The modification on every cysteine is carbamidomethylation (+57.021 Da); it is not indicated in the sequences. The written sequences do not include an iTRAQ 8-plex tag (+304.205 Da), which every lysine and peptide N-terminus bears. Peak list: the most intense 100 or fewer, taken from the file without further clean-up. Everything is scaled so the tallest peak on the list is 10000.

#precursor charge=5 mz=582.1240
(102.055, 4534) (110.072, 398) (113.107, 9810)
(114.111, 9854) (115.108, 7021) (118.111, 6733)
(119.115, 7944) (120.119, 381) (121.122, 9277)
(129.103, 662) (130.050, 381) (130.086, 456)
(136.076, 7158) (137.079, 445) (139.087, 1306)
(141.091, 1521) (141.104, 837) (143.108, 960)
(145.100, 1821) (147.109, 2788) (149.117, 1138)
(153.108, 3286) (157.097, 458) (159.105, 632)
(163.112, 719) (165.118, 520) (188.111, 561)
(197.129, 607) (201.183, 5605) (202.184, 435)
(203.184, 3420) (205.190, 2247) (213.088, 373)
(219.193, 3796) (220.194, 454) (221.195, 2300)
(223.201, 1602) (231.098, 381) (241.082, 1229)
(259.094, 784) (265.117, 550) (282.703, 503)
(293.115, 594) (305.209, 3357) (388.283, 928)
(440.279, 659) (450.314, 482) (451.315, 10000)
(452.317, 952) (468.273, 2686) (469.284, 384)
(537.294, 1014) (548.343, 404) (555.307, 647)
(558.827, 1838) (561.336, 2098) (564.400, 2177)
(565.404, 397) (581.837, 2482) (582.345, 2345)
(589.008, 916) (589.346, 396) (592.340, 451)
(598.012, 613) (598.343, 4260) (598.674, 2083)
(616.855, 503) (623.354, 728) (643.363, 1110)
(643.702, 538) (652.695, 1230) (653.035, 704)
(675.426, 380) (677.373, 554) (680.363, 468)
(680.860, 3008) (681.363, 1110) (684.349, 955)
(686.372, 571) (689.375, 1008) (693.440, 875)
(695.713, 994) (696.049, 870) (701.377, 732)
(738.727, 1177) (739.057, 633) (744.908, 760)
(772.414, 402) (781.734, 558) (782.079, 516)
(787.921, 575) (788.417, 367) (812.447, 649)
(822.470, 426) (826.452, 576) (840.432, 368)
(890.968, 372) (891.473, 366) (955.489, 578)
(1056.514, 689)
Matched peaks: 451.315: y1; 564.400: y2; 282.703: y2++; 693.440: y3; 468.273: b1; 555.307: b2; 684.349: b3; 558.827: b4++; 623.354: b5++; 680.860: b6++; 598.343: b7+++; 652.695: b8+++; 695.713: b9+++; 738.727: b10+++; 781.734: b11+++; 675.426: y3-H2O; 537.294: b2-H2O; 440.279: a1; 677.373: KED internal; 840.432: EDKY internal; 102.055: E immonium; 136.076: Y immonium; 305.209: whole tag; 113.107: reporter ion; 114.111: reporter ion; 115.108: reporter ion; 118.111: reporter ion; 119.115: reporter ion; 120.119: reporter ion; 121.122: reporter ion; 137.079: Y immonium M+1; 452.317: y1 M+1; 565.404: y2 M+1; 598.674: b7+++ M+1; 653.035: b8+++ M+1; 681.363: b6++ M+1; 696.049: b9+++ M+1; 739.057: b10+++ M+1
Putative peptide: YSEKEDKYEEEIK (prob. 99%)
Formula: C102[13C]28H208N28[15N]4O41; Calculated monoisotopic mass: 2905.5996 Da; Share of listed intensity explained: 62%; Precursor neutral mass: 2905.584 Da; Order taken from the database: none

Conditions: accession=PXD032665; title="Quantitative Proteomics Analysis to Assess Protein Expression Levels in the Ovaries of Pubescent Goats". Taxonomy: Capra hircus. Conditions of this sample: strain: Anhui white goat; material: ovary; itraq mix: prepubertal and pubertal ovaries. Protease for the digest: trypsin. The mass spectrometer was Q Exactive HF.